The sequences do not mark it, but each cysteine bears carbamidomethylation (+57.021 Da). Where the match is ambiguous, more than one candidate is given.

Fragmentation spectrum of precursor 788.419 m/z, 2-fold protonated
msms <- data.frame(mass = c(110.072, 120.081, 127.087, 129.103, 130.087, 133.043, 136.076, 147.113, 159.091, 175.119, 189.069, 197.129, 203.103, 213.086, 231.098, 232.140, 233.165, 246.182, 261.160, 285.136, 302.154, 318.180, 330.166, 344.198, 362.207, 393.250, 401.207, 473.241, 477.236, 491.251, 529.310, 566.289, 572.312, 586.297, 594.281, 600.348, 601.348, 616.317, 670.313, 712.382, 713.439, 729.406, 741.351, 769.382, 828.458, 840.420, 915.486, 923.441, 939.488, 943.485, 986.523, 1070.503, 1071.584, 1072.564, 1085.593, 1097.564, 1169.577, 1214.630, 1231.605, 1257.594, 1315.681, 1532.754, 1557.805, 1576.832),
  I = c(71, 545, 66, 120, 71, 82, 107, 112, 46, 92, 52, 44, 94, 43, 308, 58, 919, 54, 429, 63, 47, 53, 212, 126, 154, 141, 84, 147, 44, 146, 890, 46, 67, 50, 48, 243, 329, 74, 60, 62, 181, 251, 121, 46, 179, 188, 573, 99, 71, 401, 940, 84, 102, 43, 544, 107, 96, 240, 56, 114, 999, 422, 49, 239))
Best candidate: FITEVAWQAHFVK
How sure: high, 99%
Formula: C77H110N18O18 | Theoretical neutral mass: 1574.8245 Da | Matched intensity: 63% | Backbone bonds with an ion: 10 of 12 | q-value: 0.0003 | Source protein: Phosphoenolpyruvate carboxykinase (ATP) (pckA, A0A411IME6) | Species: Enterobacter cloacae | Measured neutral mass: 1574.823 Da | Residues the ladder does not order: F1-I2, A9-H10
What each peak is: {"y_1": 147.113, "y_2": 246.182, "y_3": 393.250, "y_5": 601.348, "y_6": 729.406, "y_7": 915.486, "y_8": 986.523, "y_9": 1085.593, "y_10": 1214.630, "y_11": 1315.681, "b_2": 261.160, "b_3": 362.207, "b_4": 491.251, "y_1-H2O": 129.103, "y_1-NH3": 130.087, "y_6-NH3": 712.382, "b_3-H2O": 344.198, "b_4-H2O": 473.241, "b_5-H2O": 572.312, "a_2": 233.165, "int TE-CO": 203.103, "int TE-H2O": 213.086, "int TE": 231.098, "int HF": 285.136, "int TEV": 330.166, "int TEVA": 401.207, "H immonium": 110.072, "F immonium": 120.081, "W immonium": 159.091}

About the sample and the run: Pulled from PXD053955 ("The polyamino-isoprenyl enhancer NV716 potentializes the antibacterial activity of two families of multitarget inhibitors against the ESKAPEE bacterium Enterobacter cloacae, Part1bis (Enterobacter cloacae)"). Taxonomy: Enterobacter cloacae. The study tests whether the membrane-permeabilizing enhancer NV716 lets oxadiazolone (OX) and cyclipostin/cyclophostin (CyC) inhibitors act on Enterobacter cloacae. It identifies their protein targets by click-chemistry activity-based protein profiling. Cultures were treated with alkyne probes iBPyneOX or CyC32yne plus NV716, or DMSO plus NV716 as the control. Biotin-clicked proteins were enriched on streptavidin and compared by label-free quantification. Experimental condition: strain: ATCC 23355; material: cell lysate; extract: streptavidin enrichment of click-labelled proteins. The sample was digested using trypsin. The data come from Q Exactive Plus. Multiply charged fragments may be listed at their singly charged m/z, since the data were charge-deconvoluted.